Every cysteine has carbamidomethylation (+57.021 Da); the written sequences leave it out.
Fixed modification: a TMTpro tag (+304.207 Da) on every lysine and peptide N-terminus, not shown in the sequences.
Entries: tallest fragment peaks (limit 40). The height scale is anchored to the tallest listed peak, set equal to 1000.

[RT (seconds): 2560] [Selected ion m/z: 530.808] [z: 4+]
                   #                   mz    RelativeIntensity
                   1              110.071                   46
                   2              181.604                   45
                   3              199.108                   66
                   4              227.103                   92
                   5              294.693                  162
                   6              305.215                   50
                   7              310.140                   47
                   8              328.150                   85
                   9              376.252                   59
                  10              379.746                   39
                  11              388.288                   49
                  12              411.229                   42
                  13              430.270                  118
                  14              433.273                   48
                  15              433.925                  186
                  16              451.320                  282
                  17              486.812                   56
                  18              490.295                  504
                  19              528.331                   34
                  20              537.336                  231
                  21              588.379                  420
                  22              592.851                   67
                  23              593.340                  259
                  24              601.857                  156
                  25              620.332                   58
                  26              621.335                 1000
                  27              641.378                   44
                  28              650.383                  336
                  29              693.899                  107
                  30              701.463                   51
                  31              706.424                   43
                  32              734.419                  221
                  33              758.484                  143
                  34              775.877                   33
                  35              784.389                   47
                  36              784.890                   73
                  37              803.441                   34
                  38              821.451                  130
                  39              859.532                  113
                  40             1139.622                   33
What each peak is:
* 451.320 = y1
* 588.379 = y2
* 294.693 = y2++
* 701.463 = y3
* 758.484 = y4
* 379.746 = y4++
* 859.532 = y5
* 430.270 = y5++
* 486.812 = y6++
* 537.336 = y7++
* 601.857 = y8++
* 650.383 = y9++
* 433.925 = y9+++
* 693.899 = y10++
* 376.252 = b1
* 433.273 = b2
* 490.295 = b3
* 621.335 = b4
* 734.419 = b5
* 821.451 = b6
* 528.331 = y7-H2O++
* 592.851 = y8-H2O++
* 593.340 = y8-NH3++
* 641.378 = y9-H2O++
* 803.441 = b6-H2O
* 706.424 = a5
* 199.108 = internal PE-CO
* 227.103 = internal PE
* 310.140 = internal PET-H2O
* 328.150 = internal PET
* 110.071 = Imm-H
* 305.215 = intact tag
What it could be:
1) AGGMLSPETLTGIHK	secure, 99%
Elemental formula: C81[13C]14H160N20[15N]4O27S
Explained intensity: 93%
Bonds covered: 14 of 14
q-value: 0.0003
Species: Mus musculus
Order not fixed by the main ion series: none

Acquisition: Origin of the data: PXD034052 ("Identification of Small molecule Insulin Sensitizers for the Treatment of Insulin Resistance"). organism=Mus musculus. Reduction, alkylation, SP3 cleanup, trypsin/Lys-C digestion, TMTpro-16plex labelling, pooling, basic pH reverse-phase fractionation (24 fractions, 12 analysed), stage-tip desalting, LC-MS/MS on Orbitrap Eclipse. Conditions of this sample: multiplex: pooled TMTpro-16plex channels of mixed experimental conditions. For digestion, trypsin was used. Note that the data were acquired on Orbitrap Eclipse with HCD fragmentation.